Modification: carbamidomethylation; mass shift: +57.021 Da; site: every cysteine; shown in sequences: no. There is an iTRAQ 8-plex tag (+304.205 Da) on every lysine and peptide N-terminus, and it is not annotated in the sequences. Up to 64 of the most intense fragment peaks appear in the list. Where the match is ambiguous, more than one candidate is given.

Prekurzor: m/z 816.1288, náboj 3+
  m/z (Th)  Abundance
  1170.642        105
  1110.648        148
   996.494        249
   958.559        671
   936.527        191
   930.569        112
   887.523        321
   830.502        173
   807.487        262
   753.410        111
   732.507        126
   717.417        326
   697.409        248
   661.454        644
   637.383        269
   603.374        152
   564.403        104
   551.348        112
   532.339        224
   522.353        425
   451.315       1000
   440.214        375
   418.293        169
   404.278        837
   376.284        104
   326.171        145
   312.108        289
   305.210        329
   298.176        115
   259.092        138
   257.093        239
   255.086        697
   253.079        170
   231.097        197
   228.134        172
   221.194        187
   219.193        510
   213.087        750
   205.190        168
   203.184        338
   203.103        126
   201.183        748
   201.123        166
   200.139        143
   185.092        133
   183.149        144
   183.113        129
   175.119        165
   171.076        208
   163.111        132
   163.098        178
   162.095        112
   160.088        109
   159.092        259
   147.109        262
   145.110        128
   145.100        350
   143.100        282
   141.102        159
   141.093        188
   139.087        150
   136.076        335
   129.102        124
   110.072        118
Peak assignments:
y1 451.315
b1 404.278
b7 958.559
y2 522.353
int. PDIN 440.214
whole tag 305.210
b4 717.417
b6 887.523
y3 637.383
y5 807.487
b2 532.339
y6 936.527
b5 830.502
b3 603.374
int. PDI 326.171
a7 930.569
b9 1170.642
a1 376.284
Interpretation: VQANLGAPDINIEGLDAK (99%)
Cleavages seen: 13 of 17
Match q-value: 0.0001
Observed mass: 2445.365 Da
Order not shown by the fragments: P8-D9, I10-I12, G14-L15

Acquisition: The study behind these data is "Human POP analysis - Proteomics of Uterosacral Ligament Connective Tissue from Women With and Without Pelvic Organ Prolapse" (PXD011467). The sample was prepared from Homo sapiens. Experimental condition: material: uterosacral ligament connective tissue. Enzyme used for proteolysis: trypsin. Acquisition instrument: Q Exactive.